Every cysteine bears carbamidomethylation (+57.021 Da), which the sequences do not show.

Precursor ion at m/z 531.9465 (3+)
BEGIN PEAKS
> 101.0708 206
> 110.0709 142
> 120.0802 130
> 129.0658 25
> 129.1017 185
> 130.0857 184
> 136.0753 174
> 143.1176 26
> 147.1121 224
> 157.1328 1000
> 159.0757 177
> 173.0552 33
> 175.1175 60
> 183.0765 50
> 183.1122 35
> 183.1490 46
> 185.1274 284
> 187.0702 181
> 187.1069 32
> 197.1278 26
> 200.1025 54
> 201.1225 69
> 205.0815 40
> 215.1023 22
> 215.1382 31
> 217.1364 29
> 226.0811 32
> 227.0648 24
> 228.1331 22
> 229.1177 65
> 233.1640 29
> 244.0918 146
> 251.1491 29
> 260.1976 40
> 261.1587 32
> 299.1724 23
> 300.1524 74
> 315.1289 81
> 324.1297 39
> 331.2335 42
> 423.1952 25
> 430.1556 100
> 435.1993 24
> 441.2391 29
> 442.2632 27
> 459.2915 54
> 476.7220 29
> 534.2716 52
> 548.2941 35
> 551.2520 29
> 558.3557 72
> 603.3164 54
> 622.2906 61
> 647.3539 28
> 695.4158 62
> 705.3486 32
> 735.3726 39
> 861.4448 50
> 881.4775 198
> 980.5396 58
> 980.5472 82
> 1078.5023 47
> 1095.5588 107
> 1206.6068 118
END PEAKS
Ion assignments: 147.1121 -> y1 +K | 260.1976 -> y2 +I | 331.2335 -> y3 +A | 459.2915 -> y4 +Q | 558.3557 -> y5 +V | 695.4158 -> y6 +H | 881.4775 -> y8 +GE | 441.2391 -> y8 2+ | 980.5472 -> y9 +V | 1095.5588 -> y10 +D | 548.2941 -> y10 2+ | 705.3486 -> y13 2+ +DAQ | 185.1274 -> b2 +AL | 300.1524 -> b3 +D | 129.1017 -> y1-H2O | 130.0857 -> y1-NH3 | 442.2632 -> y4-NH3 | 1206.6068 -> y11-NH3 | 603.3164 -> y11-H2O 2+ | 157.1328 -> a2 | 159.0757 -> int DA-CO | 187.0702 -> int DA | 187.1069 -> int DV-CO | 200.1025 -> int AQ | 201.1225 -> int LD-CO | 215.1023 -> int DV | 228.1331 -> int VQ | 229.1177 -> int LD | 244.0918 -> int QD | 299.1724 -> int VQA | 315.1289 -> int DAQ | 324.1297 -> int GEH | 423.1952 -> int VGEH | 430.1556 -> int DAQD | 101.0708 -> immonium Q | 110.0709 -> immonium H
What it could be:
1) ALDAQDVGEHVQAIK (0.99)
Monoisotopic mass: 1592.8158 Da | Error: +1.2 ppm | Intensity explained: 77% | Cleavages seen: 11 of 14 | Order not shown by the fragments: A1-L2, A4-Q5, G8-E9

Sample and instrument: Enzyme: trypsin. Instrument = Q Exactive. The software merged each recognised isotope cluster into one peak at charge 1.